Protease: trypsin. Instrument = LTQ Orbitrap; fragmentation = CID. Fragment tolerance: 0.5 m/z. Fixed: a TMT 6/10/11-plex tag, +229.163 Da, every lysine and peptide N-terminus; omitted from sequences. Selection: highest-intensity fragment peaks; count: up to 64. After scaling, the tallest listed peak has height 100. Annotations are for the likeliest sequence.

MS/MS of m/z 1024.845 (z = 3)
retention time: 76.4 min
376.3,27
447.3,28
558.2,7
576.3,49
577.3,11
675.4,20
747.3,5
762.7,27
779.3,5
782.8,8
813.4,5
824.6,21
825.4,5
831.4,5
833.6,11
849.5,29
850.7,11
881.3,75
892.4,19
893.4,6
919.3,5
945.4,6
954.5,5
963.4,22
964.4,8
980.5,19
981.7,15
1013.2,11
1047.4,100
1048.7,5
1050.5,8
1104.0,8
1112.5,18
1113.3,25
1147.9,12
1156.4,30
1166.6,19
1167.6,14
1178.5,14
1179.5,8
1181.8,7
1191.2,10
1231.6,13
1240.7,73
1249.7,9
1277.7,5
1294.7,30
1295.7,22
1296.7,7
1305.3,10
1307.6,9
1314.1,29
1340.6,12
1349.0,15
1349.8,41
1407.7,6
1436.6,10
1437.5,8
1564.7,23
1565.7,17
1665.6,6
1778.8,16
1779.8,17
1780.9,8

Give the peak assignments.
mz,ion
1047.4,b17^2
881.3,b15-H2O^2
576.3,y3
1294.7,y9
1156.4,b19^2
849.5,y6
1314.1,b22^2
447.3,y2
376.3,y1
1564.7,b13
1295.7,y9 M+1
963.4,b7
824.6,b14-H2O^2
675.4,y4
1166.6,y8
892.4,b6
980.5,y7
1112.5,b18^2
1565.7,b13 M+1
1779.8,b15 M+1
1778.8,b15
1349.0,b23^2
1178.5,b9
1167.6,y8 M+1
1147.9,y19^2
1340.6,b23-H2O^2 or b23-NH3^2
577.3,y3 M+1
833.6,b14^2
1436.6,b11
1307.6,b10
1179.5,b9 M+1
1104.0,b18-H2O^2 or b18-NH3^2
782.8,b13^2
1050.5,b8
1437.5,b11 M+1
964.4,b7 M+1
558.2,y3-H2O
1665.6,b14
893.4,b6 M+1
1407.7,y10
747.3,b12^2
779.3,b5
831.4,y6-H2O
1277.7,y9-NH3

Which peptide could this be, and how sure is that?
TMTSEIASQEEGATIQWMSSVEAK
How sure: confident

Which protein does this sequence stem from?
Probable ATP-dependent RNA helicase DDX52 (DDX52, Q9Y2R4), residues 92 to 115.

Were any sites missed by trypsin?
Missed cleavages: none.

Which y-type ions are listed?
y1, y2, y3, y4, y6, y7, y8, y9, y10 and y19.